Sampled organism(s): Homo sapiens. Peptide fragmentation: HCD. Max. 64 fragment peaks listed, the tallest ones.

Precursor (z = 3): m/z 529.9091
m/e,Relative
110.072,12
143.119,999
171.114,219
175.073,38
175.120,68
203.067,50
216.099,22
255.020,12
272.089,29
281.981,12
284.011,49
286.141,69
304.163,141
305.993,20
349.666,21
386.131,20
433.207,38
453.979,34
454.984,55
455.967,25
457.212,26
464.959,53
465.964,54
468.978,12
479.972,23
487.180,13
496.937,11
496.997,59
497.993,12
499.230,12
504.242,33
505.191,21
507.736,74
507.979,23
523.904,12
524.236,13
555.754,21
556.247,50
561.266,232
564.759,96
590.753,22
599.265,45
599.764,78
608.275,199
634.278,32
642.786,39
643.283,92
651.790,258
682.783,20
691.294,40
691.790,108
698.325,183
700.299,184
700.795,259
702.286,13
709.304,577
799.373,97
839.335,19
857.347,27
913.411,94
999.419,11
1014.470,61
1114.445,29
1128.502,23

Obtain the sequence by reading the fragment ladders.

Precursor m/z = 529.9091, charge = 3+, neutral mass = 1586.705 Da.

From a start of water plus a proton (19.018), the y ions read from the C-terminal end:
y1 175.120: +156.102 = R
y2 304.163: +129.043 = E
y3 433.207: +129.044 = E
y4 504.242: +71.035 = A
y5 561.266: +57.024 = G
y6 698.325: +137.059 = H
y7 799.373: +101.048 = T
y8 913.411: +114.038 = N
y9 1014.470: +101.059 = T
y10 1128.502: +114.032 = N
From the last y ion to the whole peptide (MH+): 459.21 = an unassigned stretch

Take a proton (1.007) as the start and read the b series from the N-terminus:
b2 171.114: +170.107 = a gap that could be A + V, or G + L/I
b3 286.141: +115.027 = D

Given the precursor mass, the b ion at 286.141 and the y ion at 1128.502 break bonds that are 174.08 apart: possibly S + S

What the steps support is [170.107 Da]D[174.08 Da]NTNTHGAEER; they leave the rest open.

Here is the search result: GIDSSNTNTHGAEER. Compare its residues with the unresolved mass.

170.107 Da is GI, whose residues add up to 170.106.
174.08 Da is SS, whose residues add up to 174.064.
Peptide mass: 1586.692 Da (calculated).

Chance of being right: 0.99
Marked peaks: 110.072 [imm(H)]; 143.119 [a2]; 171.114 [b2]; 175.073 [internal SS]; 175.120 [y1]; 203.067 [internal DS]; 216.099 [internal NT]; 286.141 [b3]; 304.163 [y2]; 349.666 [y6++]; 433.207 [y3]; 457.212 [y8++]; 504.242 [y4]; 507.736 [y9++]; 523.904 [prec-H2O+++]; 524.236 [prec-NH3+++]; 555.754 [y10-H2O++]; 556.247 [y10-NH3++]; 561.266 [y5]; 564.759 [y10++]; 599.265 [y11-H2O++]; 599.764 [y11-NH3++]; 608.275 [y11++]; 642.786 [b13++]; 643.283 [y12-NH3++]; 651.790 [y12++]; 698.325 [y6]; 700.299 [y13-H2O++]; 700.795 [y13-NH3++]; 709.304 [y13++]; 799.373 [y7]; 913.411 [y8]; 1014.470 [y9]; 1128.502 [y10]